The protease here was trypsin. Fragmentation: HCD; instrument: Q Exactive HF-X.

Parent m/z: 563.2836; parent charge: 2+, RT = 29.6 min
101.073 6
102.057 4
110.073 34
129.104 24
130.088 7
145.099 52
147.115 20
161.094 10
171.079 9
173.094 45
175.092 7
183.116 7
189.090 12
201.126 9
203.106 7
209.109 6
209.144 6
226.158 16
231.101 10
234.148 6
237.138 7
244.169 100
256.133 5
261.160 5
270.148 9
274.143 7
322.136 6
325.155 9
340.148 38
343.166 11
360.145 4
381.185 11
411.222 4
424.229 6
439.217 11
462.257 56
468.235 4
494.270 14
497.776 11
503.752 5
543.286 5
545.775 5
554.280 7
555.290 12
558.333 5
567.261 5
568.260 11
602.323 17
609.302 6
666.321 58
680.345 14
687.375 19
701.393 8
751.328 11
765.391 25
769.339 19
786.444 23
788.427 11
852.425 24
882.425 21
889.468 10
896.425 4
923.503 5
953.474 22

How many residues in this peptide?
Number of residues: 11.

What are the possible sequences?
  TATSVGDIM[Oxidation]SK: 0.99

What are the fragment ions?
y(6) at 666.321 | a(2) at 145.099 | b(2) at 173.094 | y(7) at 765.391 | y(1)-H2O at 129.104 | y(8) at 852.425 | y(9) at 953.474 | y(1) at 147.115 | y(6)-CH4SO at 602.323 | y(4) at 494.270 | y(8)-CH4SO at 788.427 | y(3) at 381.185 | b(4)-H2O at 343.166 | y(9)-CH4SO at 889.468 | y(6)-NH3++ at 325.155 | y(7)-CH4SO at 701.393 | b(3) at 274.143 | y(1)-NH3 at 130.088 | parent-H2O++ at 554.280 | y(2) at 234.148 | y(5) at 609.302 | b(3)-H2O at 256.133 | y(10)-H2O++ at 503.752 | y(9)-H2O++ at 468.235